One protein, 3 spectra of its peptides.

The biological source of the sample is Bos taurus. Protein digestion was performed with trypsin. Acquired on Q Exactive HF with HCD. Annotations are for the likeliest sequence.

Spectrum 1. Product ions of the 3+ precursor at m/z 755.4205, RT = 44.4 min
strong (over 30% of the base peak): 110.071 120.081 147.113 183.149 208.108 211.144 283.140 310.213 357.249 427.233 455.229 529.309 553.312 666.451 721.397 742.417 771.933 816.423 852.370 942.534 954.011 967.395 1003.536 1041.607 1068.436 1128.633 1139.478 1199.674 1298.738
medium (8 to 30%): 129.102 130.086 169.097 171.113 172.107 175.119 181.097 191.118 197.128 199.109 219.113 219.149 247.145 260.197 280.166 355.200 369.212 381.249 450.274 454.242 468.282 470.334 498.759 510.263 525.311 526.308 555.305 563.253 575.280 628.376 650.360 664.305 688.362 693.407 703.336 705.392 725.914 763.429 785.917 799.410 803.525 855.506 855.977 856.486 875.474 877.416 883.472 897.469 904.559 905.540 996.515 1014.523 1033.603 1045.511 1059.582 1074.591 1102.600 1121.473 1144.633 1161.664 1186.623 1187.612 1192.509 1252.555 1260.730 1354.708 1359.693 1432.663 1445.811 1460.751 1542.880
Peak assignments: 357.249: y3, 771.933: y14++, 666.451: y6, 283.140: internal-PGQ, 147.113: y1, 310.213: internal-PVL, 427.233: a4, 110.071: immonium H, 455.229: b4, 120.081: immonium F, 856.486: y16++ isotope, 1161.664: y10, 280.166: a3, 470.334: y4, 855.977: y16++, 1033.603: y9, 181.097: a2, 904.559: y8, 1260.730: y11, 129.102: y1-H2O, 1144.633: y10-NH3, 260.197: y2, 130.086: y1-NH3, 763.429: y14-NH3++, 1445.811: y13, 1542.880: y14, 510.263: internal-PGQVQ, 1059.582: b20++
Rank 1: (-17.03)-QPVFVPAPGQVQETHPVLPLK - 99%

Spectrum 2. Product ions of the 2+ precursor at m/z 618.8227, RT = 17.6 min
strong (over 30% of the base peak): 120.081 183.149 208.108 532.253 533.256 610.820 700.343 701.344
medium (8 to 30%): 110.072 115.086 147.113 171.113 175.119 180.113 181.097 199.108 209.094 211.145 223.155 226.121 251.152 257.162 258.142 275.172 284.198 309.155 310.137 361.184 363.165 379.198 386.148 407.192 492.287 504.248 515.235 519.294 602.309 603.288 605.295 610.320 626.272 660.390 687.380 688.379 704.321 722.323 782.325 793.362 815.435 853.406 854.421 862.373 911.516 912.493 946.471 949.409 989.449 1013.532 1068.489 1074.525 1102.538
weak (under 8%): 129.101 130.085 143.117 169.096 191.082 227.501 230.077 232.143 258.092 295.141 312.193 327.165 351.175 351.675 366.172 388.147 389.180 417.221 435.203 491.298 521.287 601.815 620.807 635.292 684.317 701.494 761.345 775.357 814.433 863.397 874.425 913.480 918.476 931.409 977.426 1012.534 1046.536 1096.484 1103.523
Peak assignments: 532.253: y4, 700.343: y6, 208.108: b2-H2O, 688.379: b7-NH3, 687.380: b7-H2O, 258.142: y2-NH3, 310.137: b3-NH3, 407.192: b4-NH3, 309.155: b3-H2O, 147.113: y1, 209.094: b2-NH3, 610.320: precursor-NH3++, 275.172: y2, 386.148: internal-PC(+57.02)Q, 519.294: b5-H2O, 257.162: y2-H2O, 515.235: y4-NH3, 226.121: b2, 603.288: y5, 129.101: y1-H2O, 435.203: y3, 130.085: y1-NH3, 327.165: b3, 312.193: internal-TPL
Rank 1: QPTPLPAPC(+57.02)QK - 99%

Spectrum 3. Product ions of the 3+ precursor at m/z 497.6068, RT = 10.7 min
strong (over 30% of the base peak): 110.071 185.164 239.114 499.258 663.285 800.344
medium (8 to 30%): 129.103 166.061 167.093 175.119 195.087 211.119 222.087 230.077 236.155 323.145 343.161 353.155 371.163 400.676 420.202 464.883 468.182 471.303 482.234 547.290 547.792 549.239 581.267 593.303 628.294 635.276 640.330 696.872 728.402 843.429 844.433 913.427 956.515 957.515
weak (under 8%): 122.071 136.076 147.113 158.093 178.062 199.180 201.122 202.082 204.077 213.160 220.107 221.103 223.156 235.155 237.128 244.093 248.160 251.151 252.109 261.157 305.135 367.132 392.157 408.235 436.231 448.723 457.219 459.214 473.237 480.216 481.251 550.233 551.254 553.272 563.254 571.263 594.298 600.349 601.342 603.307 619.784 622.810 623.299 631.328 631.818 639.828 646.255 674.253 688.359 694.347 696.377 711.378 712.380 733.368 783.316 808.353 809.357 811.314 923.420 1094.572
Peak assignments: 110.071: immonium H, 185.164: a2, 175.119: y1, 471.303: y4, 844.433: y7 isotope, 843.429: y7, 323.145: internal-GQH, 956.515: y8, 547.290: y9++, 728.402: y6, 236.155: y4++, 213.160: b2, 436.231: internal-LGQH, 600.349: y5, 639.828: y11++, 696.377: y12++, 158.093: y1-NH3, 711.378: y6-NH3
Rank 1: VLGQHLDQEPAKR - 99%

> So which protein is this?
Involucrin (IVL, A0ABI0P6Q9).

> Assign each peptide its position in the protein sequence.
QPTPLPAPCQK (36-46), VLGQHLDQEPAKR (351-363), QPVFVPAPGQVQETHPVLPLK (384-404).

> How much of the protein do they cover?
Coverage 11% (45/422 residues).